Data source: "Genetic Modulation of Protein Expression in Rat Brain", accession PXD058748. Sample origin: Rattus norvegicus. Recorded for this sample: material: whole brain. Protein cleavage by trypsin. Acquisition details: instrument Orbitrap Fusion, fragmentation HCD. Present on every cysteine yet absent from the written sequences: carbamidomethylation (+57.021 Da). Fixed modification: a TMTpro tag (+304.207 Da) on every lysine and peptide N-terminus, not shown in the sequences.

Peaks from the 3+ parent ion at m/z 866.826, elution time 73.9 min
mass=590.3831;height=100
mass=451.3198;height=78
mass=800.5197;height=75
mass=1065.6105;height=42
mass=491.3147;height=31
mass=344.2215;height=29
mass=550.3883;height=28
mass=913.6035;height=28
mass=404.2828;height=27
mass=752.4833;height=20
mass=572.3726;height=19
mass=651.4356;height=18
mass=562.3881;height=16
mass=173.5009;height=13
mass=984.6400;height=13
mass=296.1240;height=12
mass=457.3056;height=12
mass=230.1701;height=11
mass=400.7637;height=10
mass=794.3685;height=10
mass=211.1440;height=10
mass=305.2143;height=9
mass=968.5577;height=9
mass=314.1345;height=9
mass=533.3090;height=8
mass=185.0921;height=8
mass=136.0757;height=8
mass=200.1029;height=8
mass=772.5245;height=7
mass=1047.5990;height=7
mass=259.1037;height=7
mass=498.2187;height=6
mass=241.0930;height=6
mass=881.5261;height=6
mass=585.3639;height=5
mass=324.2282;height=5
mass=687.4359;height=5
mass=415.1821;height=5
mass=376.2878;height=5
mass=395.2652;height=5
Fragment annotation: 451.3198 = y1, 550.3883 = y2, 651.4356 = y3, 752.4833 = y4, 881.5261 = y5, 968.5577 = y6, 1065.6105 = y7, 533.3090 = y7^2, 404.2828 = b1, 491.3147 = b2, 590.3831 = b3, 687.4359 = b4, 800.5197 = b5, 913.6035 = b6, 984.6400 = b7, 1047.5990 = y7-H2O, 572.3726 = b3-H2O, 376.2878 = a1, 562.3881 = a3, 772.5245 = a5, 185.0921 = internal-PS, 200.1029 = internal-AQ, 211.1440 = internal-PL, 241.0930 = internal-GNS-H2O, 259.1037 = internal-GNS, 296.1240 = internal-PSE-H2O, 314.1345 = internal-PSE, 324.2282 = internal-PLI, 395.2652 = internal-PLIA, 415.1821 = internal-PSET, 136.0757 = Imm-Y, 305.2143 = tag ion
Assignment: VSVPLIAQGNSYPSETTVK, probability 0.99
Modified residues: only the fixed ones
Explained intensity: 87%
Bonds covered: 14 of 18
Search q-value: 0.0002
Source protein: Laminin subunit gamma-1 (Lamc1, F1MAA7)
Taxon: Rattus norvegicus
Observed mass: 2597.456 Da
Stretches of unproven order: Q8-Y12